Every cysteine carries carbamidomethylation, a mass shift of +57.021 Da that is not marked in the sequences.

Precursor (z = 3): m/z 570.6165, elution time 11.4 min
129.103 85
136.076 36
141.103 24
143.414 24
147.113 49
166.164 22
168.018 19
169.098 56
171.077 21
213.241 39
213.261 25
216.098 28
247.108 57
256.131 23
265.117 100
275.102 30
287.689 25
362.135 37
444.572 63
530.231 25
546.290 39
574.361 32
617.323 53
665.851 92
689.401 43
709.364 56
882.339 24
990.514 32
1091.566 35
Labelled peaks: y1 147.113; y6 574.361; y6^2 287.689; y7 689.401; y10 990.514; y11 1091.566; y11^2 546.290; y13^2 617.323; y14^2 665.851; y15^2 709.364; y1-H2O 129.103; b2-H2O 275.102; b3-H2O 362.135; b5-H2O 530.231; a2 265.117; internal PA-CO 141.103; internal PA 169.098; internal SPA 256.131; immonium Y 136.076
Leading candidate: EYSPAATTAEN[+0.9840]GGGKKK
Certainty: very high, 98%
Theoretical neutral mass: 1708.8268 Da
Share of listed intensity explained: 73%
Bonds covered: 8 of 16
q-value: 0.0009
Protein: Sodium/potassium-transporting ATPase subunit alpha-2 (Atp1a2, Q6PIE5)
Position in protein: 8-24
Protein's organism: Mus musculus
Observed mass: 1708.828 Da
Order taken from the database: E1-Y2, T8-E10, G12-K16

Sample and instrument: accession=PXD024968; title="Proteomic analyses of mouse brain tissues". The biological material was derived from Mus musculus. The peptides result from digestion with trypsin. Tandem mass spectra were obtained on Q Exactive HF by means of HCD fragmentation.